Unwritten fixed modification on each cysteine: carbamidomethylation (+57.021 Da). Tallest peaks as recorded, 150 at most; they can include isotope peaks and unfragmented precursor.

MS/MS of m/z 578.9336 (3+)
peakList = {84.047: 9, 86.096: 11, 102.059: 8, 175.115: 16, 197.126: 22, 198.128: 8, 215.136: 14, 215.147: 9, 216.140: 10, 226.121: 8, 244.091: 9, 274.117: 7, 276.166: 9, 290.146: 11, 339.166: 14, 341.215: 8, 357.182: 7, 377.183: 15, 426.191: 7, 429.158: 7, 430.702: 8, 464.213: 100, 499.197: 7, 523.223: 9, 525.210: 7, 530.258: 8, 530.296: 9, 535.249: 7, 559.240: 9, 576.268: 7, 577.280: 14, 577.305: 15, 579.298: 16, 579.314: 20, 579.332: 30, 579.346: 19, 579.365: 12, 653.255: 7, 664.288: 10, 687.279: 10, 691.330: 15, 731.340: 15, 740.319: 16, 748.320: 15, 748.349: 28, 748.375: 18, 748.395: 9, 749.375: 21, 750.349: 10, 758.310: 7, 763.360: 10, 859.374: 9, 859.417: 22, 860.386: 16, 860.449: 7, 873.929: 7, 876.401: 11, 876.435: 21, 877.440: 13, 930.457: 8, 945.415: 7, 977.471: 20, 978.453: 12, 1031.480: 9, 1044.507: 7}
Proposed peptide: EINSDQATQGNISSDR (confidence 0.99)
Calculated monoisotopic mass: 1733.7816 Da | Precursor error: -1.5 ppm | Matched intensity: 38% | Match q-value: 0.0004 | Protein: Sister chromatid cohesion protein PDS5 homolog A (PDS5A, Q29RF7) | Measured neutral mass: 1733.779 Da
Fragment matches:
86.096  imm. L/I
215.136  a_2
290.146  y_2
339.166  b_3-H2O
357.182  b_3
377.183  y_3
426.191  b_4-H2O
464.213  y_4
559.240  b_5
577.305  y_5
691.330  y_6
731.340  y_7-NH3
740.319  b_7-H2O
748.349  y_7
859.374  b_8
876.401  y_8
977.471  y_9
1031.480  y_10-NH3

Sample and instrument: The sample was obtained from Homo sapiens. Sample details: material: induced pluripotent stem cells; strain: 32R1-P32. Proteins were subjected to digestion with trypsin. MS instrument: TripleTOF 5600.